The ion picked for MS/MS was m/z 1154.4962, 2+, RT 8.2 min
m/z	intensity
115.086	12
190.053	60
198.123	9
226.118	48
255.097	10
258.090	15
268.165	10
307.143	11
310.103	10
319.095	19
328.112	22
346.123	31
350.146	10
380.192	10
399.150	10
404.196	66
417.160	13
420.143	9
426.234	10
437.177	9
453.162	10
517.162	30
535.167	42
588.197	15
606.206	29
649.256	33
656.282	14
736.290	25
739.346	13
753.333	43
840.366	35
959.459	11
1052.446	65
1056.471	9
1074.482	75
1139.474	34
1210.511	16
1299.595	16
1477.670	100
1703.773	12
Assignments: y2 +C[Carbamidomethyl]K 307.143; y3 +P 404.196; y5 +HD 656.282; y6 +P 753.333; y7 +S 840.366; y9 +PD 1052.446; y10 +S 1139.474; y11 +A 1210.511; y14 +PGL 1477.670; y14++ 739.346; b1 +[Acetyl]-M[Oxidation] 190.053; b2 +E 319.095; b3 +T 420.143; b4 +D 535.167; b5 +A 606.206; b2-CH4SO 255.097; b4-H2O 517.162; b5-H2O 588.197; internal-PQ-CO 198.123; internal-PQ 226.118; internal-PC[Carbamidomethyl] 258.090; internal-PGL 268.165; internal-ETD-H2O 328.112; internal-ETD 346.123; internal-PHD 350.146; internal-PQPG 380.192; internal-ETDA 417.160; internal-PGLAS 426.234; internal-DSPH 437.177; internal-PDSPHD 649.256
ID: [Acetyl]-M[Oxidation]ETDAPQPGLASPDSPHDPC[Carbamidomethyl]K (confident, 99%)
PTMs: acetylation on the N-terminus, oxidation on M1 and carbamidomethylation on C20
Molecular formula: C95H146N26O37S2
Calculated mass: 2306.9784 Da
Bonds covered: 14 of 20
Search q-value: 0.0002
Stretches of unproven order: P6-Q7, P8-L10, P13-D14, H17-D18, C20-K21

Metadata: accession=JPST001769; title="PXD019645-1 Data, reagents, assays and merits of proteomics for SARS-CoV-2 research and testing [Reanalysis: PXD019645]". The protease here was trypsin. These spectra were measured on Orbitrap Fusion Lumos.